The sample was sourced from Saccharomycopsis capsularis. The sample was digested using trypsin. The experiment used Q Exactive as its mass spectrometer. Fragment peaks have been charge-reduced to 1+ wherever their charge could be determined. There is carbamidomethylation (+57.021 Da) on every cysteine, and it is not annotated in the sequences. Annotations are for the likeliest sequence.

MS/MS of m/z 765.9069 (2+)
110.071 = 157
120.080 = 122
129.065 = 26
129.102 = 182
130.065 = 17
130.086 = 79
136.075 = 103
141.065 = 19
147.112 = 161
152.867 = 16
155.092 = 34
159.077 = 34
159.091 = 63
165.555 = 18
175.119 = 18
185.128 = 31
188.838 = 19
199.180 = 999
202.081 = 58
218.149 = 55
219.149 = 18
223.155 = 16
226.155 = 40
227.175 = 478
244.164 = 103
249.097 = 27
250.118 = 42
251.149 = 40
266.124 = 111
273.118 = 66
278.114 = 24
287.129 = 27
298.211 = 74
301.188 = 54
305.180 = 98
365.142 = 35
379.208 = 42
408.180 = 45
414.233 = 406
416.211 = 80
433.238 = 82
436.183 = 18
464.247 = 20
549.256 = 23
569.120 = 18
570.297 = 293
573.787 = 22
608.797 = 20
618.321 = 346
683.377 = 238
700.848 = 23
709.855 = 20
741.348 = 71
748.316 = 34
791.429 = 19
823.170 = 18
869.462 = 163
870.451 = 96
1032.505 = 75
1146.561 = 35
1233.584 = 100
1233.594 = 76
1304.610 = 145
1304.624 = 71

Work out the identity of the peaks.
y1+ +K: 147.112
y2+ +A: 218.149
y3+ +S: 305.180
y4+ +Q: 433.238
y5+ +H: 570.297
y6+ +L: 683.377
y7+ +W: 869.462
y9+ +NY: 1146.561
y9++: 573.787
y10+ +S: 1233.594
y11+ +A: 1304.624
b2+ +LI: 227.175
b3+ +A: 298.211
y1-H2O+: 129.102
y1-NH3+: 130.086
y4-NH3+: 416.211
y12-NH3++: 700.848
a2+: 199.180
internal-AS-H2O: 141.065
internal-AS: 159.077
internal-IA: 185.128
internal-SN: 202.081
internal-LH-CO: 223.155
internal-NY-CO: 250.118
internal-LH: 251.149
internal-HQ: 266.124
internal-ASN: 273.118
internal-NY: 278.114
internal-SNY: 365.142
internal-LHQ: 379.208
internal-ASNY: 436.183
immonium H: 110.071
immonium Y: 136.075
immonium W: 159.091

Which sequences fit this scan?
{"LIASNYWLHQSAK": "99%"}

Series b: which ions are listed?
b2 and b3.

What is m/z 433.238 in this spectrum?
The annotation at m/z 433.238 is y4+, which stands for the last 4 residues (QSAK), charge 1+.

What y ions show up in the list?
y1, y2, y3, y4, y5, y6, y7, y9, y10 and y11.

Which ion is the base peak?
m/z 199.180: a2+, the first 2 residues (LI), charge 1+, minus CO.